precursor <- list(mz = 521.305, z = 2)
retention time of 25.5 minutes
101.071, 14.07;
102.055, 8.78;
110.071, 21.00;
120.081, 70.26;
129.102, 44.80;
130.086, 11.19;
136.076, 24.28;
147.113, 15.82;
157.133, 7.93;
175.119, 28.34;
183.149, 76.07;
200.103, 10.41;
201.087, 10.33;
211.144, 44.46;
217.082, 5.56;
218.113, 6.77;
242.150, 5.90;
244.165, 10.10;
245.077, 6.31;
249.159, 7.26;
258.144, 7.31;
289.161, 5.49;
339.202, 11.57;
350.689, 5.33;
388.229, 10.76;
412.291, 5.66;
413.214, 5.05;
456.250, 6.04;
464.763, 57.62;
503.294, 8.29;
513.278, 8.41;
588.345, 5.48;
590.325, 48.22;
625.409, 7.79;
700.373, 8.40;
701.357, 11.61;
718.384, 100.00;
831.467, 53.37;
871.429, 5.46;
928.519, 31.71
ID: IPIQSSLQR
How sure: 0.99
Other contenders: none
Modified residues: none
Matched intensity: 61%
Backbone bonds with an ion: 6 of 8
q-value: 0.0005
Assigned peaks: 175.119 (y1+) | 503.294 (y4+) | 590.325 (y5+) | 718.384 (y6+) | 831.467 (y7+) | 928.519 (y8+) | 464.763 (y8++) | 211.144 (b2+) | 700.373 (y6-H2O+) | 701.357 (y6-NH3+) | 350.689 (y6-H2O++) | 456.250 (y8-NH3++) | 183.149 (a2+) | 242.150 (int IQ) | 339.202 (int PIQ) | 101.071 (immonium Q)

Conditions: Enzyme used for proteolysis: trypsin. The mass spectrometer was Q Exactive HF-X.